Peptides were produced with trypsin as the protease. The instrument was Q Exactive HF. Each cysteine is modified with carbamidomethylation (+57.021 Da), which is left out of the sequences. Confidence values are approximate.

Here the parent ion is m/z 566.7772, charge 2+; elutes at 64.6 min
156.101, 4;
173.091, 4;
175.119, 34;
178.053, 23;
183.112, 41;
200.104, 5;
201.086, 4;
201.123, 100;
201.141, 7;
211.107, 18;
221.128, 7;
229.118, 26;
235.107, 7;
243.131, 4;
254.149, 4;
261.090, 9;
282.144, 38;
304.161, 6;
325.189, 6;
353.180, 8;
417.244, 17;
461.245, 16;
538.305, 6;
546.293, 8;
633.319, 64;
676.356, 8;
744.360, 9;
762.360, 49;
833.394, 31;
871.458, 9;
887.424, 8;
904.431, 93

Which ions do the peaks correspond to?
y1 +R 175.119; y2 +E 304.161; y3 +L 417.244; y5 +SE 633.319; y6 +E 762.360; y7 +A 833.394; y8 +A 904.431; b2 +EV 229.118; b2-H2O 211.107; b3-H2O 282.144; b4-H2O 353.180; a2 201.123; int AE-CO 173.091; int AE 201.086; int EL 243.131

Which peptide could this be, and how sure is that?
  EVAAESELER - very strong, 99%

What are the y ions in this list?
y1, y2, y3, y5, y6, y7 and y8.

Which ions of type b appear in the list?
b2.